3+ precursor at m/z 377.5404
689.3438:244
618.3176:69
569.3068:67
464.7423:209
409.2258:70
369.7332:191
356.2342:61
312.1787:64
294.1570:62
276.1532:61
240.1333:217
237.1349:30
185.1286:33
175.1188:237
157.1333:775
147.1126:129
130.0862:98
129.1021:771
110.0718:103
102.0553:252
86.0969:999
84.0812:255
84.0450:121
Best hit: ALEKAGGDIEK 99%
Calculated mass: 1129.5979 Da; Error: +1.3 ppm; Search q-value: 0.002; Species: Pseudomonas putida; Measured neutral mass: 1129.599 Da; Order not fixed by the main ion series: A1-L2, G6-I9
Peak identities: 147.1126 -> y(1), 276.1532 -> y(2), 618.3176 -> y(6), 689.3438 -> y(7), 409.2258 -> y(8)^2, 185.1286 -> b(2), 129.1021 -> y(1)-H2O, 130.0862 -> y(1)-NH3, 464.7423 -> y(9)-H2O^2, 157.1333 -> a(2), 84.0450 -> immonium E-H2O, 84.0812 -> immonium K-NH3, 86.0969 -> immonium L/I, 102.0553 -> immonium E

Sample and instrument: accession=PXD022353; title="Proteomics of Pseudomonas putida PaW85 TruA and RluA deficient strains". Organism: Pseudomonas putida KT2440. Sample details: strain: PaW85 (KT2440 isogenic); material: whole cells; genotype: rluA deletion; medium: M9 glucose + casamino acids; time: mid-log phase. The peptides come from proteins digested with trypsin. The mass spectrometer was LTQ Orbitrap XL.